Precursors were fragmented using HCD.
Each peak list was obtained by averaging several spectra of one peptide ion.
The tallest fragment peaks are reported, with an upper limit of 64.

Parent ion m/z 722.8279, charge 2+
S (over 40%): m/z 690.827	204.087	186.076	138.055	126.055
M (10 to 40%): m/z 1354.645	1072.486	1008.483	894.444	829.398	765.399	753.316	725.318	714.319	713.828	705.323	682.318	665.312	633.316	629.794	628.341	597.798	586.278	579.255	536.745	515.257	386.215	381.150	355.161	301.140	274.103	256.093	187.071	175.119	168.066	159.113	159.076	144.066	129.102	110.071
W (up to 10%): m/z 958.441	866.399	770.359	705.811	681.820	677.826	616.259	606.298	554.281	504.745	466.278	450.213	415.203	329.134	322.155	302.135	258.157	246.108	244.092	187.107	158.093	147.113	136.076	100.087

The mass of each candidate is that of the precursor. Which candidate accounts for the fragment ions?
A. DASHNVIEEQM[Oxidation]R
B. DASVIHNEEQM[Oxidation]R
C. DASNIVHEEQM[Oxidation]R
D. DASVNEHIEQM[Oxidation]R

Option D, DASVNEHIEQM[Oxidation]R.

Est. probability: 0.99
Ion assignments: 110.071 (imm H) | 158.093 (y1-NH3+) | 159.076 (a2+) | 175.119 (y1+) | 187.071 (b2+) | 246.108 (a3+) | 256.093 (b3-H2O+) | 258.157 (y2-CH4SO+) | 274.103 (b3+) | 322.155 (y2+) | 355.161 (b4-H2O+) | 381.150 (internal NEH) | 386.215 (y3-CH4SO+) | 415.203 (y6++) | 450.213 (y3+) | 504.745 (y8-CH4SO++) | 515.257 (y4-CH4SO+) | 536.745 (y8++) | 554.281 (y9-CH4SO++) | 579.255 (y4+) | 586.278 (y9++) | 597.798 (y10-CH4SO++) | 616.259 (b6+) | 628.341 (y5-CH4SO+) | 629.794 (y10++) | 633.316 (y11-CH4SO++) | 665.312 (y11++) | 690.827 (p-CH4SO++) | 713.828 (p-H2O++) | 714.319 (p-NH3++) | 725.318 (a7+) | 753.316 (b7+) | 765.399 (y6-CH4SO+) | 829.398 (y6+) | 866.399 (b8+) | 894.444 (y7-CH4SO+) | 958.441 (y7+) | 1008.483 (y8-CH4SO+) | 1072.486 (y8+)